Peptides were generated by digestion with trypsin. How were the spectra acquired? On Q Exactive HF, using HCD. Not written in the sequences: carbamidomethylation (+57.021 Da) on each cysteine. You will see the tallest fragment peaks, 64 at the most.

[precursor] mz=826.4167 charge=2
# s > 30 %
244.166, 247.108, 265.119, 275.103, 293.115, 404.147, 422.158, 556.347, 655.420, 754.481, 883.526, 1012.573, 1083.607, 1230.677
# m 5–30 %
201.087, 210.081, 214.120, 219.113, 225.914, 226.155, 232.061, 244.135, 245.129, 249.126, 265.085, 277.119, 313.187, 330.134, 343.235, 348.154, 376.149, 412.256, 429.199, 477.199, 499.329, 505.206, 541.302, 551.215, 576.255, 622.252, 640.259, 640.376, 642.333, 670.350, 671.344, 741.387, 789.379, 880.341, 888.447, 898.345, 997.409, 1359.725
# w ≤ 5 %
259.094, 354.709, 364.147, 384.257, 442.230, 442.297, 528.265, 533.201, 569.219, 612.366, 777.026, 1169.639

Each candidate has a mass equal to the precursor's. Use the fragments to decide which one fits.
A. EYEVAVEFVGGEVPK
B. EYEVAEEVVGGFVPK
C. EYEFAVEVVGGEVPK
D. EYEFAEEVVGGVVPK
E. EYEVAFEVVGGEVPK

Best fit: D
Per candidate, the matched b and y ions number 6 for A, 6 for B, 10 for C, 18 for D and 6 for E.

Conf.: 0.99
Assignments: 244.166 -> y2, 343.235 -> y3, 442.297 -> y4, 499.329 -> y5, 556.347 -> y6, 655.420 -> y7, 754.481 -> y8, 883.526 -> y9, 1012.573 -> y10, 1083.607 -> y11, 1230.677 -> y12, 1359.725 -> y13, 293.115 -> b2, 422.158 -> b3, 569.219 -> b4, 640.259 -> b5, 898.345 -> b7, 997.409 -> b8, 226.155 -> y2-18, 275.103 -> b2-18, 404.147 -> b3-18, 551.215 -> b4-18, 622.252 -> b5-18, 880.341 -> b7-18, 265.119 -> a2, 201.087 -> internal AE, 214.120 -> internal VGG, 219.113 -> internal FA, 249.126 -> internal EF-28, 259.094 -> internal EE, 277.119 -> internal EF, 313.187 -> internal VVGG, 330.134 -> internal AEE, 429.199 -> internal AEEV, 477.199 -> internal EFAE